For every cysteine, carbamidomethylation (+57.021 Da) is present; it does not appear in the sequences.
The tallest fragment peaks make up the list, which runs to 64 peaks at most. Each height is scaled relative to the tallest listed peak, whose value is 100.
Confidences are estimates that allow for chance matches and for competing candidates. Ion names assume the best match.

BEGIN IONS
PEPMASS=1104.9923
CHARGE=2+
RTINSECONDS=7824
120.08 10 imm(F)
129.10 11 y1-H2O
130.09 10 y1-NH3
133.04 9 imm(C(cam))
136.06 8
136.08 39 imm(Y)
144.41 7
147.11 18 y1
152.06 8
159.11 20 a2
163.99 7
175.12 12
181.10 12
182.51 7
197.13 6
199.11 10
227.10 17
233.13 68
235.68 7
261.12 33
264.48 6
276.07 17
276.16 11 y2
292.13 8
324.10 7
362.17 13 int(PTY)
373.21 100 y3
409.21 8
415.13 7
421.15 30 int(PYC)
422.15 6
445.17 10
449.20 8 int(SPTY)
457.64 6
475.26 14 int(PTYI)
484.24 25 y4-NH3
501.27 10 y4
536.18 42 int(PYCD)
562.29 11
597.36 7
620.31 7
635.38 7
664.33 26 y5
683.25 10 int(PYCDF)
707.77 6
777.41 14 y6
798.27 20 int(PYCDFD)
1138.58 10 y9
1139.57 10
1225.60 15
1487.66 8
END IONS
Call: SVPYCDFDSPTYIYQPEK 0.90
Error: -0.9 ppm
Intensity explained: 57%
Backbone bonds with an ion: 7 of 17

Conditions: The study's record names Candida albicans and Proteus mirabilis HI4320. The sample: strain: HI4320; medium: KBM cell culture medium; treatment: none (unconditioned medium); time: 5 h. Enzymatic digestion was performed using trypsin. MS instrument: Q Exactive HF.